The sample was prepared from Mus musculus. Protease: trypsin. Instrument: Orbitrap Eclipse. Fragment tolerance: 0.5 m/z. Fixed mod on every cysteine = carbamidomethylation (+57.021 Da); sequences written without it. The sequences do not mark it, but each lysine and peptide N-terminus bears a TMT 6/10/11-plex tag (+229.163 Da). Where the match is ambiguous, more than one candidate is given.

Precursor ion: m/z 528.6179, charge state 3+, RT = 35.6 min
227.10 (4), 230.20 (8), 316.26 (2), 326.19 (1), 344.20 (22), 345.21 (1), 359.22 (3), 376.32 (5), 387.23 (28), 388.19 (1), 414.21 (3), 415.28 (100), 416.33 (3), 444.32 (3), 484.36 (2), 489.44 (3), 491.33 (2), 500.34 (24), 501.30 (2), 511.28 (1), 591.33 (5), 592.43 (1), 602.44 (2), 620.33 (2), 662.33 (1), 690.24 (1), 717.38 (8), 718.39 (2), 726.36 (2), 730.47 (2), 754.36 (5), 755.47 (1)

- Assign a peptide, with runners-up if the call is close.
  VDM[+15.9949]YLPEDK 99%

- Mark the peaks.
  415.28	y5(2+)
717.38	y4
591.33	b3
376.32	y1
754.36	b4
444.32	b2
491.33	y2
602.44	y3-H2O
718.39	y4 13C
755.47	b4 13C
592.43	b3 13C

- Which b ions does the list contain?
  b2, b3 and b4.